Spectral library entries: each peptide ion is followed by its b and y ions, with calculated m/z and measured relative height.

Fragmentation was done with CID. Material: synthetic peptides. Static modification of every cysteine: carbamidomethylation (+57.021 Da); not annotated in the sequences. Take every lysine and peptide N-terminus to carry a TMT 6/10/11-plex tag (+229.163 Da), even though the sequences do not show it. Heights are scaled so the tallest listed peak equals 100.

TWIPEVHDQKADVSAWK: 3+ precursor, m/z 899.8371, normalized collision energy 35
331.218 9 b1
376.276 14 y1
517.297 23 b2
546.806 3 b7++
562.355 10 y2
604.319 2 b8++
630.381 38 b3
633.392 6 y3
681.911 6 y8++
720.424 13 y4
727.434 22 b4
745.940 47 y9++
803.454 14 y10++
819.493 33 y5
846.977 12 b10++
856.477 19 b5
871.983 26 y11++
882.496 16 b11++
921.517 20 y12++
934.520 9 y6
940.009 30 b12++
955.545 10 b6
986.039 3 y13++
989.544 9 b13++
1005.557 9 y7
1033.060 6 b14++
1034.565 100 y14++
1068.578 2 b15++
1091.107 9 y15++
1092.604 4 b7
1161.618 9 b16++
1184.147 12 y16++
1207.631 29 b8
1335.689 2 b9
1362.815 2 y8
1490.873 3 y9
1605.900 2 y10
1692.947 1 b10

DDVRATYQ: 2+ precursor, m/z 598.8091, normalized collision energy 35
310.140 3 y2
345.197 9 b1
358.200 5 b4++
393.719 2 b5++
426.714 2 y7++
444.243 7 b6++
460.224 100 b2
525.775 21 b7++
559.292 5 b3
638.326 1 y5
715.394 1 b4
737.394 87 y6
852.421 11 y7
1050.542 2 b7

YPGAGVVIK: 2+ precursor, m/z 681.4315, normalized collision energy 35
376.276 17 y1
393.234 53 b1
485.318 10 y8++
489.360 16 y2
490.286 4 b2
547.308 3 b3
588.428 17 y3
618.345 6 b4
675.366 1 b5
687.497 2 y4
744.518 12 y5
774.435 8 b6
815.555 4 y6
872.577 4 y7
873.503 10 b7
969.629 100 y8
986.587 8 b8

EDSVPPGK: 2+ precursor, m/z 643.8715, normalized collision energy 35
359.213 6 b1
376.276 4 y1
433.297 6 y2
474.240 46 b2
530.350 11 y3
561.272 27 b3
627.403 100 y4
660.340 42 b4
726.471 5 y5
757.393 5 b5
813.503 23 y6
911.467 2 b7
928.530 4 y7

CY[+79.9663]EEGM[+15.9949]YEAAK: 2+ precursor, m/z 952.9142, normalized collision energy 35
376.276 100 y1
390.201 9 b1
447.313 37 y2
507.760 1 y7++
518.350 62 y3
572.281 7 y8++
633.231 11 b2
636.803 1 y9++
647.393 25 y4
758.317 4 y10++
762.273 32 b3
810.456 33 y5
891.316 76 b4
1014.513 39 y7
1095.373 17 b6
1143.555 14 y8
1258.436 13 b7
1272.598 5 y9
1387.479 32 b8
1458.516 21 b9
1515.628 4 y10
1529.553 33 b10

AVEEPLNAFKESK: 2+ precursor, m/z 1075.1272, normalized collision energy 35
301.207 4 b1
376.276 6 y1
400.276 17 b2
463.308 16 y2
529.318 39 b3
584.361 2 y6++
592.350 7 y3
641.382 6 y7++
658.361 64 b4
697.924 1 y8++
746.450 54 y9++
755.414 7 b5
779.456 9 b10++
810.972 16 y10++
843.977 16 b11++
868.498 12 b6
875.493 9 y11++
887.493 10 b12++
925.027 26 y12++
949.608 23 y4
982.541 19 b7
1053.578 24 b8
1096.677 23 y5
1167.714 24 y6
1200.646 10 b9
1281.757 22 y7
1394.841 5 y8
1491.894 100 y9
1557.904 8 b10
1620.936 21 y10
1686.947 13 b11
1749.979 16 y11
1773.979 4 b12
1849.047 9 y12